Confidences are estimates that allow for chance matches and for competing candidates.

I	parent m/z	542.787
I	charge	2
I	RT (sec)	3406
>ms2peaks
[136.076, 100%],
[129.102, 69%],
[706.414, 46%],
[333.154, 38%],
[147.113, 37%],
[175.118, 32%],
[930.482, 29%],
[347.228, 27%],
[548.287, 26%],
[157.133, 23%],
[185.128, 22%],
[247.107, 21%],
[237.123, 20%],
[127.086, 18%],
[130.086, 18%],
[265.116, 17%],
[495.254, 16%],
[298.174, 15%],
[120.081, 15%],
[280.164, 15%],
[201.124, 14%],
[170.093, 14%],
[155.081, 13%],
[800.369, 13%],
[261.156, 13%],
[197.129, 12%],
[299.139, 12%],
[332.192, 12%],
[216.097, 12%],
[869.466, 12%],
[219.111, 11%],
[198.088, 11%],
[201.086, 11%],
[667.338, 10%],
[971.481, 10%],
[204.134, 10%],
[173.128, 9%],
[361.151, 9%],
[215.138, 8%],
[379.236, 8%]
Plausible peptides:
1. IAEYLYANK (98%)
Modified residues: none
Molecular formula: C51H77N11O15
Calculated monoisotopic mass: 1083.5601 Da
Intensity explained: 39%
Backbone bonds with an ion: 6 of 8
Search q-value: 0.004
Protein: Malic enzyme (Me2, A0A0G2K502)
Protein positions: 544-552
Neutral mass: 1083.559 Da
Order taken from the database: E3-L5
Peak identities:
- y1-18, 129.10
- y1-17, 130.09
- immonium Y, 136.08
- y1, 147.11
- a2, 157.13
- b2, 185.13
- y2, 261.16
- y3, 332.19
- y4, 495.25
- y8, 971.48

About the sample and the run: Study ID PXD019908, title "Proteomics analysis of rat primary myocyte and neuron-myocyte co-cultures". The sample material stems from Rattus norvegicus. Peptides were generated by digestion with trypsin. Data acquired on Q Exactive.